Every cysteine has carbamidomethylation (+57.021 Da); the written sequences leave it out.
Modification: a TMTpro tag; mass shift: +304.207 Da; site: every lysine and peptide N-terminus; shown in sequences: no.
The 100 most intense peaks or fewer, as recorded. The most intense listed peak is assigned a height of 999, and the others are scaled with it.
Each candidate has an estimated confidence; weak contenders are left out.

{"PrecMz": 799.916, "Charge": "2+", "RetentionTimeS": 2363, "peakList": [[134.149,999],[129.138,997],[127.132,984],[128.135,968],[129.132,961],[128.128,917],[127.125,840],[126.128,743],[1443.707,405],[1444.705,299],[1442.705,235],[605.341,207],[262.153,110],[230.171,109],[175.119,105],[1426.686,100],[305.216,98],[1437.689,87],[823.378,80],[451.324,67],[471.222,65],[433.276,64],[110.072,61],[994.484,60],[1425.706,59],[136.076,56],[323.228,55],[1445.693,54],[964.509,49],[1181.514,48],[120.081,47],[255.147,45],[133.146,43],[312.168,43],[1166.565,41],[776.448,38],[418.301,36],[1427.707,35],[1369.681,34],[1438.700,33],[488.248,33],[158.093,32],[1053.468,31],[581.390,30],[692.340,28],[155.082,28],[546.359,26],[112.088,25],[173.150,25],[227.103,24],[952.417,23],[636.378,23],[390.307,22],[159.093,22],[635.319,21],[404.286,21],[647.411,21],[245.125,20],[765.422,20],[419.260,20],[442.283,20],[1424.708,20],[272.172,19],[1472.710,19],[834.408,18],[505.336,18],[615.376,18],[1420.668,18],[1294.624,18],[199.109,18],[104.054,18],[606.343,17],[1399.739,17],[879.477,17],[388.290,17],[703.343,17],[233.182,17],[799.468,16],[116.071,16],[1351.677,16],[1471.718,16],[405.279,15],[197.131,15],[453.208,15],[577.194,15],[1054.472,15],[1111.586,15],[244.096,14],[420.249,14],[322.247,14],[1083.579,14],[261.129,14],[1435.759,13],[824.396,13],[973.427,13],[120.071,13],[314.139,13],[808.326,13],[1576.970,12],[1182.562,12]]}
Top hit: QLTEMGFPESR
Est. probability: 99%
Monoisotopic mass: 1597.8095 Da
Matched intensity: 75%
Backbone bonds with an ion: 9 of 10
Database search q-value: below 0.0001
Protein: Ubiquitin-associated domain-containing protein 1 (Ubac1, Q8VDI7)
Neutral mass: 1597.817 Da
Order not fixed by the main ion series: P8-E9
Identified fragments: y1 +R (175.119), y2 +S (262.153), y4 +PE (488.248), y5 +F (635.319), y6 +G (692.340), y7 +M (823.378), y8 +E (952.417), y9 +T (1053.468), y10 +L (1166.565), b1 +Q (433.276), b2 +L (546.359), b3 +T (647.411), b4 +E (776.448), b6 +MG (964.509), b7 +F (1111.586), b10 +PES (1424.708), y1-NH3 (158.093), y2-NH3 (245.125), y4-NH3 (471.222), a1 (405.279), a7 (1083.579), int(PES) (314.139), Imm-M (104.054), Imm-R-NH3 (112.088), Imm-F (120.081), tag ion (305.216), reporter ion (126.128), reporter ion (127.125), reporter ion (127.132), reporter ion (128.128), reporter ion (128.135), reporter ion (129.132), reporter ion (129.138), reporter ion (133.146), reporter ion (134.149), y9 M+1 (1054.472)

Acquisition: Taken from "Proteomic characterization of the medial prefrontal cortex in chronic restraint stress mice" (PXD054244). Sample organism: Mus musculus. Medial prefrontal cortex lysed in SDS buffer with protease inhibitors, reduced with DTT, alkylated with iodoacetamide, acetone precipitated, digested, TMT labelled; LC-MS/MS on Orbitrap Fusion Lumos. Conditions of this sample: material: medial prefrontal cortex. The peptides result from digestion with trypsin. Instrument for these spectra: Orbitrap Fusion Lumos.